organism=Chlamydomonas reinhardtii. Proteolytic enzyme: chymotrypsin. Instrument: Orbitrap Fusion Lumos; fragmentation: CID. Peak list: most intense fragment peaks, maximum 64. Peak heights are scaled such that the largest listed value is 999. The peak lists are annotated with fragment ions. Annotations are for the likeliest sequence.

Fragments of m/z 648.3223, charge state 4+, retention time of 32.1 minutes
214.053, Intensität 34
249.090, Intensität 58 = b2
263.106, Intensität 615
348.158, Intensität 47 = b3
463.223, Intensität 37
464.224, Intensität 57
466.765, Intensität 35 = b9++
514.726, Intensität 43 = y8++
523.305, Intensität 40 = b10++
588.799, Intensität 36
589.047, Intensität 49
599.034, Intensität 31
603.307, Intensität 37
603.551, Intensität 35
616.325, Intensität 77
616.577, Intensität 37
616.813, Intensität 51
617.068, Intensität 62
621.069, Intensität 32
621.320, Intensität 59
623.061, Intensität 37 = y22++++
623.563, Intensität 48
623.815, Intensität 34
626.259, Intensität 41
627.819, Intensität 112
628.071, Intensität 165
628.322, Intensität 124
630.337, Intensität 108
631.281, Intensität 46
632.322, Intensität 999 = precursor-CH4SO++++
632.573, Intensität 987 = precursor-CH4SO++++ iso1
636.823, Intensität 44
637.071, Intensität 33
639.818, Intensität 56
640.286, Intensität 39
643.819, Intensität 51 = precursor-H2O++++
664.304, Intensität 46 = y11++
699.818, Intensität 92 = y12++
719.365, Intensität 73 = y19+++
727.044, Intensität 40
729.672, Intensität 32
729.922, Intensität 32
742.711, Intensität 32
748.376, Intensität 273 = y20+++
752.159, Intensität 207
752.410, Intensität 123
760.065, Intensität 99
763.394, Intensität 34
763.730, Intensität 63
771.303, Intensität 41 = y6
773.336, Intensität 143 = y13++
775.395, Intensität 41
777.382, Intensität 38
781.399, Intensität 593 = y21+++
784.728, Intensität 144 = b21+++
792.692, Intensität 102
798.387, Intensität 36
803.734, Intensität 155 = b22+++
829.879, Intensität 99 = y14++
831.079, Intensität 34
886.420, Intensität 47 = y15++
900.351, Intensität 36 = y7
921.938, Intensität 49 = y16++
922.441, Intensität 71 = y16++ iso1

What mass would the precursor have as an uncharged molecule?
The expression (m/z − 1.00728) × 4 evaluates to 2589.260 Da.

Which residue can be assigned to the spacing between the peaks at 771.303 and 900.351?
Peak-to-peak difference 129.048; matches glutamate (E), residue mass 129.043.

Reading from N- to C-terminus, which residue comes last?
The residue is tyrosine (Y).

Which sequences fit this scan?
#1 TM(ox)VSGKKALIM(ox)AGLEKERC(cam)SEGY - 0.99